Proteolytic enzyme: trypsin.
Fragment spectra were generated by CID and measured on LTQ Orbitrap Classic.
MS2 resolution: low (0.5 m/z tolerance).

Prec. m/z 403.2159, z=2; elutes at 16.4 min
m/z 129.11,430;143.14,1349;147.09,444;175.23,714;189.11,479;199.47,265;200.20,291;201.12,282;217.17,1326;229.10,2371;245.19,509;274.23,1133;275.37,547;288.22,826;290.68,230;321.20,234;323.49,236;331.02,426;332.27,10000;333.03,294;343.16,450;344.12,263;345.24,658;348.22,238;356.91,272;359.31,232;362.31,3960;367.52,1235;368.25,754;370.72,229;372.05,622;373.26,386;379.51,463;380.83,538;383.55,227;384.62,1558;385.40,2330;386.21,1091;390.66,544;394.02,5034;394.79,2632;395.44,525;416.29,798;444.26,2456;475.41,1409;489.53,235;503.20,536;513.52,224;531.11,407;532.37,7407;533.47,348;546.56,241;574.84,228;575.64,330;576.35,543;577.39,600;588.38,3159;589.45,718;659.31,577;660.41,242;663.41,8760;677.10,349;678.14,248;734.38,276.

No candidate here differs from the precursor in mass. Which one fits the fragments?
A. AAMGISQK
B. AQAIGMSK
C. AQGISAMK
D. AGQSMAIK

Answer A: AAMGISQK. Matched fragment ions of the b and y series: 15 for A, 6 for B, 6 for C and 11 for D.

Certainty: secure, 99%
Ion assignments: 143.14 (b2); 147.09 (y1); 274.23 (b3); 332.27 (y6^2+); 345.24 (y3-NH3); 362.31 (y3); 394.02 (precursor-H2O^2+); 416.29 (a5); 444.26 (b5); 475.41 (y4); 532.37 (y5); 533.47 (y5 M+1); 659.31 (b7); 660.41 (b7 M+1); 663.41 (y6); 734.38 (y7)